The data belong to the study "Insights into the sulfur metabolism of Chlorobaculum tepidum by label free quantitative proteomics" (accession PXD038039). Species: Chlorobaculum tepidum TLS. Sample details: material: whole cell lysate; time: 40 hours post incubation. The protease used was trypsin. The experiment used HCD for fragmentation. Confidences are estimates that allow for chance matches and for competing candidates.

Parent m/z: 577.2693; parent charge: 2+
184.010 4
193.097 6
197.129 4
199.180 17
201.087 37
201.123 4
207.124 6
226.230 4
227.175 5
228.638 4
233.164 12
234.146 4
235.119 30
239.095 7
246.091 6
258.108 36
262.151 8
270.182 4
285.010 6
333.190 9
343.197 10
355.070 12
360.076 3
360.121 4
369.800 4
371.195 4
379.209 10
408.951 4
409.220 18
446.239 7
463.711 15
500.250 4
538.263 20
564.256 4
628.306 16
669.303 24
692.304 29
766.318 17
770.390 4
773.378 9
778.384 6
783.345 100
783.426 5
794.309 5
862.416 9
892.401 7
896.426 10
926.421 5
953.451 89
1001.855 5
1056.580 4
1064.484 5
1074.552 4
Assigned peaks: 783.345 -> y6, 953.451 -> y8, 201.087 -> b2, 258.108 -> b3, 669.303 -> y5, 538.263 -> y4, 409.220 -> y3, 766.318 -> y6-NH3, 896.426 -> y7, 343.197 -> a4, 262.151 -> y2, 246.091 -> NM internal, 1064.484 -> y9-H2O, 371.195 -> b4
Proposed peptide: AEGINMEFSR [secure]
Elemental formula: C48H76N14O17S
Precursor error: +0.6 ppm
Explained intensity: 56%
Backbone bonds with an ion: 7 of 9
Source protein: Methyltransferase, putative (CT1040, Q8KDK7)
Residues: 101-110
Organism: Chlorobaculum tepidum
Order not fixed by the main ion series: A1-E2, S9-R10